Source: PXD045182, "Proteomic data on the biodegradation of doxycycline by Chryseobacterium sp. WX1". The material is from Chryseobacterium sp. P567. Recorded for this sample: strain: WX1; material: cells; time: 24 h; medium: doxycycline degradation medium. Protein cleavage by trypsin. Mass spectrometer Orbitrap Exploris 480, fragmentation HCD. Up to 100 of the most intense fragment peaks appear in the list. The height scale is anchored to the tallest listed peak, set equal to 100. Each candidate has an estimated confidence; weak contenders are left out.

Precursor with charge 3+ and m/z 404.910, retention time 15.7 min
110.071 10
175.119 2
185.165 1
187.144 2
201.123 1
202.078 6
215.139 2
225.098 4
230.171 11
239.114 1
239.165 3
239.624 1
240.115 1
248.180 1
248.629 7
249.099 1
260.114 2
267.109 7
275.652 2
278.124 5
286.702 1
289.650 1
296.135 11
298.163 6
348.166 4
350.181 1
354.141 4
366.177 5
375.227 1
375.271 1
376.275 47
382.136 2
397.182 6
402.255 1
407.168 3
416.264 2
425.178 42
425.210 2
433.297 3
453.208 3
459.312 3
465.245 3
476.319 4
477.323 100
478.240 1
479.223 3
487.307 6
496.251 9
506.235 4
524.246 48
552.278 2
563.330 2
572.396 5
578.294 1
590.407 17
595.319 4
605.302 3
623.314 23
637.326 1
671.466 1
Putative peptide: ASHEVVITK[TMT6plex]
P(correct): 0.99
PTMs: a TMT 6/10/11-plex tag on K9 | Monoisotopic mass: 1211.7077 Da | Bonds covered: 6 of 8 | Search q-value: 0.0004 | Stretches of unproven order: A1-H3
Fragment matches: y1 (376.28), y2 (477.32), y2^2 (239.17), y3 (590.41), b3 (296.14), b4 (425.18), b5 (524.25), b6 (623.31), y2-H2O (459.31), y3-H2O (572.40), y3-H2O^2 (286.70), y4-H2O (671.47), b3-H2O (278.12), b4-H2O (407.17), b5-H2O (506.24), b6-H2O (605.30), a4 (397.18), a5 (496.25), a6 (595.32), internal-IT-CO (187.14), internal-IT (215.14), internal-SH (225.10), internal-HE-CO (239.11), internal-HE-H2O (249.10), internal-HE (267.11), internal-HEV-H2O (348.17), internal-SHE (354.14), internal-HEV (366.18), internal-SHEV (453.21), internal-HEVV (465.25), immonium H (110.07), whole tag (230.17)